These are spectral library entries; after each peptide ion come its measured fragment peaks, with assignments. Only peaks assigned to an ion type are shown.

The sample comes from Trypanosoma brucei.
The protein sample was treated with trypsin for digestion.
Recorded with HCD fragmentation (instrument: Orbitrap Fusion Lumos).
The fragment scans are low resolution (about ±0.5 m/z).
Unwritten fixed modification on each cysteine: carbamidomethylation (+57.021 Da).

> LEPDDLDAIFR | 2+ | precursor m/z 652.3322
120.2 51 Imm-F
175.1 189 y1
215.2 738 a2
243.2 278 b2
305.2 69 y2-NH3
322.2 155 y2 or b3-H2O
435.3 123 y3
506.4 518 y4
507.4 181 y4 M+1
522.4 82 y9-H2O^2
531.6 999 y9^2
621.4 540 y5
622.4 225 y5 M+1
734.5 354 y6
735.5 153 y6 M+1
849.6 614 y7
850.5 327 y7 M+1
964.5 754 y8
965.5 464 y8 M+1
1061.6 967 y9
1062.6 695 y9 M+1
Chance of being right: 0.99

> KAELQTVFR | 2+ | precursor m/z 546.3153
120.1 47 Imm-F
158.1 61 y1-NH3
175.1 250 y1
182.2 69 b2-H2O
183.1 130 b2-NH3
200.2 132 b2
305.2 134 y2-NH3
311.2 138 b3-H2O
322.2 87 y2
329.2 79 b3
421.3 77 y3
424.3 37 b4-H2O
425.3 46 b4-NH3
442.3 90 b4
522.3 230 y4
523.3 69 y4 M+1
553.4 42 b5-NH3
632.4 74 y5-H2O
633.4 92 y5-NH3
650.4 493 y5
651.4 135 y5 M+1
763.5 503 y6
764.5 196 y6 M+1
874.6 73 y7-H2O
875.6 41 y7-H2O M+1
892.5 758 y7
893.6 360 y7 M+1
945.6 46 y8-H2O
946.6 47 y8-NH3
963.6 999 y8
964.6 598 y8 M+1
Chance of being right: 0.99

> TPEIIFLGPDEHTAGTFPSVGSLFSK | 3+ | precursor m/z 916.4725
171.1 243 a2
199.2 467 b2
234.2 342 y2
310.2 174 b3-H2O
328.2 999 b3
381.2 318 y3
441.3 618 b4
494.3 108 y4
554.3 262 b5
638.5 367 y6
639.5 114 y6 M+1
701.5 112 b6
737.4 134 y7
768.5 141 y15^2
796.5 106 b7-H2O
814.6 104 b7
921.6 693 y9
922.6 284 y9 M+1
930.1 107 y18-H2O^2
967.4 238 y19^2
1068.7 134 y10
1069.7 111 y10 M+1
1097.9 305 y21^2
1154.5 145 y22^2
1226.8 258 y12
1227.7 195 y12 M+1
1297.8 254 y13
1298.8 211 y13 M+1
1398.8 229 y14
1399.8 139 y14 M+1
1535.9 105 y15
1536.9 99 y15 M+1
Chance of being right: 0.99

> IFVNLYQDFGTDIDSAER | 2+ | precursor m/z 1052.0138
175.1 151 y1
233.1 458 a2
261.1 708 b2
360.3 152 b3
375.2 152 y3
445.3 74 y4-NH3
446.3 115 a4
462.3 577 y4
463.3 140 y4 M+1
473.3 168 y9-H2O^2
474.3 420 b4
475.3 99 b4 M+1
559.4 92 a5 or y5-H2O
577.3 201 y5
587.4 168 b5
690.4 390 y6
691.5 122 y6 M+1
722.5 76 a6
750.4 93 b6
805.4 170 y7
806.4 86 y7 M+1
878.5 81 b7
906.5 147 y8
963.5 534 y9
964.6 298 y9 M+1
1110.6 590 y10
1111.5 376 y10 M+1
1225.6 652 y11
1226.6 382 y11 M+1
1335.7 163 y12-H2O
1336.6 388 y12-NH3
1337.6 232 y12-NH3 M+1
1353.7 609 y12
1354.7 401 y12 M+1
1516.7 999 y13
1517.7 827 y13 M+1
1629.8 220 y14
1630.8 176 y14 M+1
1743.9 217 y15
1744.9 249 y15 M+1
1842.9 76 y16
Chance of being right: 0.90